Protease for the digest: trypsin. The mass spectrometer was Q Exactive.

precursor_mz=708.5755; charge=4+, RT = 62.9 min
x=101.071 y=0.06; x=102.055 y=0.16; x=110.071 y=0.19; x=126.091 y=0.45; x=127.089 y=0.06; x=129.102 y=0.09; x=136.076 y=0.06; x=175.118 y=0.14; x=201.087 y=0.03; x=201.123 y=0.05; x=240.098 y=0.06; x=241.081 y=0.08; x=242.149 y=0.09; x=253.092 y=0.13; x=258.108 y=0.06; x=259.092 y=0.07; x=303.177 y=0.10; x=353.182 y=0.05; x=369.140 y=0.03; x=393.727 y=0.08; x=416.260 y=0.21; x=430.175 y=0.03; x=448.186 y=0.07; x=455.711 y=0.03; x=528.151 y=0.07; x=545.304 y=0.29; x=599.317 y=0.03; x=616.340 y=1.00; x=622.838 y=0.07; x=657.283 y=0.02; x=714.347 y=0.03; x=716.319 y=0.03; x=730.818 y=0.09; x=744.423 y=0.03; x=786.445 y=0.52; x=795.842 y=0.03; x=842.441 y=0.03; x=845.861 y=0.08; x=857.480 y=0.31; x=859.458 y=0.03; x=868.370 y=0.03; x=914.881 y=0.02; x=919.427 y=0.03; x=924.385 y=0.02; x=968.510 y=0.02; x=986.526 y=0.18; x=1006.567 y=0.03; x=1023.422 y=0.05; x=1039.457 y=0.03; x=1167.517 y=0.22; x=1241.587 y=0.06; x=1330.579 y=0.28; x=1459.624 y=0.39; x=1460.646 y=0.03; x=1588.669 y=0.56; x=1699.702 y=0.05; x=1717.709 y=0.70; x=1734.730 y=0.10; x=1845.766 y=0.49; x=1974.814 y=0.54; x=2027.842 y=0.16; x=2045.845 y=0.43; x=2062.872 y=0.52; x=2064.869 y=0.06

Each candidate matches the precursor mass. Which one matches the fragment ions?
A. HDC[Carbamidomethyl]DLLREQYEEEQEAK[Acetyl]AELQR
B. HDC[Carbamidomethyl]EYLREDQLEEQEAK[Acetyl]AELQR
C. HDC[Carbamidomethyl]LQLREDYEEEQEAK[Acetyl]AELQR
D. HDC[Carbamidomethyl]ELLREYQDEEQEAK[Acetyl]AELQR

Result: A, HDC[Carbamidomethyl]DLLREQYEEEQEAK[Acetyl]AELQR. b and y ions matched: 22 for A, 17 for B, 19 for C and 17 for D.

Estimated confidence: high, 99%
Ions assigned:
Q immonium 101.07
E immonium 102.06
H immonium 110.07
K(ac)-NH3 immonium 126.09
Y immonium 136.08
y1 175.12
internal EA 201.09
internal EQ-H2O 240.10
internal EE-H2O 241.08
internal AK[Acetyl] 242.15
b2 253.09
internal EQ 258.11
internal EE 259.09
y2 303.18
y6++ 393.73
y3 416.26
b7++ 455.71
b4 528.15
y4 545.30
y5-NH3 599.32
y5 616.34
b10-NH3++ 657.28
y6 786.45
y7 857.48
b14-NH3++ 914.88
y8-H2O 968.51
y8 986.53
b16++ 1023.42
b8 1039.46
b9 1167.52
b10 1330.58
b11 1459.62
b12 1588.67
b13-H2O 1699.70
b13 1717.71
b14 1845.77
b15 1974.81
b16-H2O 2027.84
b16 2045.85